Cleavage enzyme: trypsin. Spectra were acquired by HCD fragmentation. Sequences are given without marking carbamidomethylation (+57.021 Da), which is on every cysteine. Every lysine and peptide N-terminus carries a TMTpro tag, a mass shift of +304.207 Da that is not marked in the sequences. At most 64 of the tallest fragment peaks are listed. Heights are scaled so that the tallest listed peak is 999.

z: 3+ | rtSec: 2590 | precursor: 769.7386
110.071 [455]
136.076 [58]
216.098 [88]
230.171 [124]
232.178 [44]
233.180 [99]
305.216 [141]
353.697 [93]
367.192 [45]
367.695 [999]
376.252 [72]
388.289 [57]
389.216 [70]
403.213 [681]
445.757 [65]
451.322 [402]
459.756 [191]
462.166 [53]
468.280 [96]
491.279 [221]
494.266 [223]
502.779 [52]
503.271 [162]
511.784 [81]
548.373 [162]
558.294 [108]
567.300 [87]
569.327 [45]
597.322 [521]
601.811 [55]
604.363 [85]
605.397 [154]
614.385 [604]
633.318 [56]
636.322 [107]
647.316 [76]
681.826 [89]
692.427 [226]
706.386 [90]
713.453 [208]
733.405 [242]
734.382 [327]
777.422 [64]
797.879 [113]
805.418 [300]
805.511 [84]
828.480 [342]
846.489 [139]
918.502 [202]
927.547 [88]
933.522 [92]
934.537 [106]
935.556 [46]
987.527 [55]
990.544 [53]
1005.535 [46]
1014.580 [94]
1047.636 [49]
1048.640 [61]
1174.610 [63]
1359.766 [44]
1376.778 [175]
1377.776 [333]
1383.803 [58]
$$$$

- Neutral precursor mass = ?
  Computed: 2306.194 Da. Method: (m/z − 1.00728) × 3.

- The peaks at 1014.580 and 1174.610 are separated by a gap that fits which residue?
  The gap is 160.030, which matches cysteine (C) with carbamidomethylation, residue mass 160.031.

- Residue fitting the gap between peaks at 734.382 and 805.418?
  The residue matching the gap of 71.036 is alanine (A), residue mass 71.037.

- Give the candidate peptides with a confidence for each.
  YEHALSQCSVDVYK
Estimated probability: 0.99
Other candidates: nothing close

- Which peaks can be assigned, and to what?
  b3(2+) 367.695; b4(2+) 403.213; y2 614.385; b2 597.322; imm(H) 110.071; y1 451.322; y4 828.480; b3 734.382; b4 805.418; b6-18(2+) 494.266; y3 713.453; b5 918.502; b5(2+) 459.756; b6(2+) 503.271; whole tag 305.216; b11(2+) 797.879; b7-18(2+) 558.294; b1 468.280; y6 1014.580; a3 706.386; b9-18(2+) 681.826; internal-SQ 216.098; y5 927.547; b7(2+) 567.300; b8(2+) 647.316; a4 777.422; y7 1174.610; imm(Y) 136.076; b6-18 987.527; internal-CSVD 462.166; b6 1005.535; a2 569.327